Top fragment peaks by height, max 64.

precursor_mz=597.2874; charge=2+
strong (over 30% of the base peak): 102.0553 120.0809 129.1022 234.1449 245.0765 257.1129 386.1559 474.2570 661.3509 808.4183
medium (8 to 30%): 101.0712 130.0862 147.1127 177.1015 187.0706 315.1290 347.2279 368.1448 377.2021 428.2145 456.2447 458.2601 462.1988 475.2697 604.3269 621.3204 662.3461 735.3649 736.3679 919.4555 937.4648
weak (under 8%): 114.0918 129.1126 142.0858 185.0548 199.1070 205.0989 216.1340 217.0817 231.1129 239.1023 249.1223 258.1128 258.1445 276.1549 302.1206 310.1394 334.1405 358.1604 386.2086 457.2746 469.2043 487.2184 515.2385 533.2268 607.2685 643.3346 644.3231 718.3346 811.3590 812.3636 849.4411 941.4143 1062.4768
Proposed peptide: [Formyl]-LDEFGEQLSK
Probability: 80%
Identified fragments:
y6	661.3509
b2	257.1129
y7	808.4183
Imm-F	120.0809
Imm-E	102.0553
int. DE	245.0765
y1-H2O	129.1022
b3	386.1559
y2	234.1449
int. GEQ	315.1290
y1	147.1127
y3	347.2279
b3-H2O	368.1448
int. FG-CO	177.1015
y4-NH3	458.2601
y1-NH3	130.0862
y5	604.3269
int. GE	187.0706
int. FGEQ	462.1988
y8	937.4648
int. GEQL	428.2145
Imm-Q	101.0712
y8-H2O	919.4555
int. DE-CO	217.0817
a3	358.1604
b4	533.2268
y6-H2O	643.3346
int. EFG	334.1405
y2-H2O	216.1340
a1	114.0918
b2-H2O	239.1023
b1	142.0858
y4-H2O	457.2746
int. FG	205.0989
y6-NH3	644.3231

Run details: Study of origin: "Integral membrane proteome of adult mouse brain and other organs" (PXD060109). Organism of origin: Mus musculus. The sample: genotype: wild type; material: skeletal muscle; extract: integral membrane fraction (carbonate-extracted); time: adult. The proteins underwent trypsin digestion.